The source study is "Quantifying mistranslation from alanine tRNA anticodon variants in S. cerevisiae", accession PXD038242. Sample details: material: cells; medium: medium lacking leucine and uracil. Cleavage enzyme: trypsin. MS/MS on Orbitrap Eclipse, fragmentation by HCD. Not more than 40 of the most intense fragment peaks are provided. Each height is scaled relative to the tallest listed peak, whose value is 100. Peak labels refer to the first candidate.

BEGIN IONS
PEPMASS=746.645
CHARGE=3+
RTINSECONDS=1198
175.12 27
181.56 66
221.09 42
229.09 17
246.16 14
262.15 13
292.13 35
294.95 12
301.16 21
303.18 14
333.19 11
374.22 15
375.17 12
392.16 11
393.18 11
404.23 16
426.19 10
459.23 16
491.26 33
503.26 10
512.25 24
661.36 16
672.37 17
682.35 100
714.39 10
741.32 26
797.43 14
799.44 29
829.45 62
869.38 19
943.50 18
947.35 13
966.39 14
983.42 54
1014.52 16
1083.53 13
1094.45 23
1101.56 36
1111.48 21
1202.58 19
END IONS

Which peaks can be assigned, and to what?
175.12: y1, 262.15: y2, 512.25: y4, 741.32: y6, 869.38: y7, 983.42: y8, 1111.48: y9, 229.09: b2, 392.16: b3, 426.19: y7-H2O^2+, 966.39: y8-NH3, 1094.45: y9-NH3, 947.35: b9-NH3, 292.13: int. GAY

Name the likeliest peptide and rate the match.
NNYQNDSGAYQNQNDSYSR
Est. probability: 99%

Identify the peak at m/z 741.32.
Assignment for m/z 741.32: y6, i.e. the last 6 residues (NDSYSR), charge 1+.

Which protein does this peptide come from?
Protein SCD6 (SCD6, P45978), residues 317 to 335.

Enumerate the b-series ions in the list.
b2 and b3.

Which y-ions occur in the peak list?
y1, y2, y4, y6, y7, y8 and y9.